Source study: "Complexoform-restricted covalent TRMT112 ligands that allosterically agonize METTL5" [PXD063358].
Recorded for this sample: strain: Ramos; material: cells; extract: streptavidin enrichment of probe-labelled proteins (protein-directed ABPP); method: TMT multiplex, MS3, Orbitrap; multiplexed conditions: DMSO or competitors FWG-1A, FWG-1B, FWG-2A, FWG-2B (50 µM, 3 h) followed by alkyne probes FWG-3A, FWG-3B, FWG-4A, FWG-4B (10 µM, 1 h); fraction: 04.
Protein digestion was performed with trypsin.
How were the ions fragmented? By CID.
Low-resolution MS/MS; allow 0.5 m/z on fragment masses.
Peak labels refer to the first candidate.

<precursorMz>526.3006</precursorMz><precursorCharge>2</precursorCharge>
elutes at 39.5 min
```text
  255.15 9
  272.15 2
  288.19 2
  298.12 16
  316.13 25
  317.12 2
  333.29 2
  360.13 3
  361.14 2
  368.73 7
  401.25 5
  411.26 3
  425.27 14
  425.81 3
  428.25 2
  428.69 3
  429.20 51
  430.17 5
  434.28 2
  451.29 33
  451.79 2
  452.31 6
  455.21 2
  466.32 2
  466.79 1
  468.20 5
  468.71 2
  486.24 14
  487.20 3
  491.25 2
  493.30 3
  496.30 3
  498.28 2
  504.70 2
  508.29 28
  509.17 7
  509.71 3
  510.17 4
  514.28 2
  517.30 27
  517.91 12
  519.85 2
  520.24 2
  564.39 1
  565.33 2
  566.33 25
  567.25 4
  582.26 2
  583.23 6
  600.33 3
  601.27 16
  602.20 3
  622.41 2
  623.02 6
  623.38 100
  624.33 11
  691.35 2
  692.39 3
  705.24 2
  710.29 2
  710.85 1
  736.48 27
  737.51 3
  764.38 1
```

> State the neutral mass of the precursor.
With 1.00728 as the proton mass, (m/z − 1.00728) × 2 = 1050.587 Da.

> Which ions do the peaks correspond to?
  451.29 y1 +K[TMTpro]
  566.33 y2 +D
  623.38 y3 +G
  736.48 y4 +L
  368.73 y4(2+)
  425.27 y5(2+) +L
  316.13 b3 +DSL
  429.20 b4 +L
  486.24 b5 +G
  601.27 b6 +D
  434.28 y1-NH3
  298.12 b3-H2O
  411.26 b4-H2O
  468.20 b5-H2O
  583.23 b6-H2O
  288.19 a3
  401.25 a4
  517.30 p-H2O(2+)
  430.17 b4+i
  487.20 b5+i
  567.25 y2+i
  602.20 b6+i
  624.33 y3+i
  737.51 y4+i

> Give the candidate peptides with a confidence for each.
DSLLGDK[TMTpro] [highly likely] / DSLIGDK[TMTpro] [less likely]
The I/L forms fit the peaks equally well.

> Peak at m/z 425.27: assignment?
The signal at m/z 425.27 is annotated y5(2+): the last 5 residues (LLGDK), charge 2+.

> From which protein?
DNA replication licensing factor MCM7 (MCM7, P33993), residues 642 to 648; it is shared, with other genes numbering 1.

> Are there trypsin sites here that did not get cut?
None were missed.